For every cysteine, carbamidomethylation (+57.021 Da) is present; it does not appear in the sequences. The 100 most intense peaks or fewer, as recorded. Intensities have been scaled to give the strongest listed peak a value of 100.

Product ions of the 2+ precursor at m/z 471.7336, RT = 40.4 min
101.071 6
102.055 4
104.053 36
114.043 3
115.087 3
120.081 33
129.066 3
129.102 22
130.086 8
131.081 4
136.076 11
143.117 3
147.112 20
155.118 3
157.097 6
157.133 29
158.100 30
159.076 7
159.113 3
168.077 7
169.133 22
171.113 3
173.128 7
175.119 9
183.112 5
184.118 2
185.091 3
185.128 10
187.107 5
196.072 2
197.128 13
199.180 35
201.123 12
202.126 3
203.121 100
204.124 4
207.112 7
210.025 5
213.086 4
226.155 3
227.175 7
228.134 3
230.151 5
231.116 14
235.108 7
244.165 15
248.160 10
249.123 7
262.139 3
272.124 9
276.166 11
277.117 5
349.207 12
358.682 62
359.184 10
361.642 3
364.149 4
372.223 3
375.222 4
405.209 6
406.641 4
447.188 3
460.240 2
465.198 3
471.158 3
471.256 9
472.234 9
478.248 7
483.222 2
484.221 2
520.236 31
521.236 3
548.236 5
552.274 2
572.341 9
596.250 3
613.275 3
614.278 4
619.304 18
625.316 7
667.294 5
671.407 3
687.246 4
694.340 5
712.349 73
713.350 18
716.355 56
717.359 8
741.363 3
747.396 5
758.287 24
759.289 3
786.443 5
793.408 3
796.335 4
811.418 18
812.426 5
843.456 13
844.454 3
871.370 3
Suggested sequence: MVSFETTK [almost certain]
Mods: none; Molecular formula: C41H67N9O14S; Theoretical neutral mass: 941.4528 Da; Precursor mass error: -0.2 ppm; Observed mass: 941.453 Da
Ions assigned:
102.06 E immonium
104.05 M immonium
120.08 F immonium
129.10 y1-18
130.09 y1-17
147.11 y1
203.12 a2
204.12 a2 iso1
230.15 y2-18
231.12 b2
248.16 y2
349.21 y3
364.15 int(SFE)
460.24 y4-18
465.20 int(SFET)
478.25 y4
625.32 y5
694.34 y6-18
712.35 y6
713.35 y6 iso1
793.41 y7-18
811.42 y7
812.43 y7 iso1
Likely interfering peptide: VGDVSLGAPK [z=2] - b2 157.10, y2 244.17, b3 272.12, y4 372.22, y6 572.34, y7 671.41, y9 843.46

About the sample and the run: The sample was taken from Marchantia polymorpha. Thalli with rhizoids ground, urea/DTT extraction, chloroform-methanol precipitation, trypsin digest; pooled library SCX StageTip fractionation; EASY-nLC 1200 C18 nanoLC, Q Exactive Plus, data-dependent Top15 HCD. Sample details: run type: fraction series; material: thallus with rhizoids; pooled conditions: Tak-1, Tak-2, Mpfer-1, Mpmri-1; extract: strong cation exchange fractionation; fraction: SCX fraction 5. Proteins were digested with trypsin. Instrument used: Q Exactive Plus. Fragmentation used: HCD.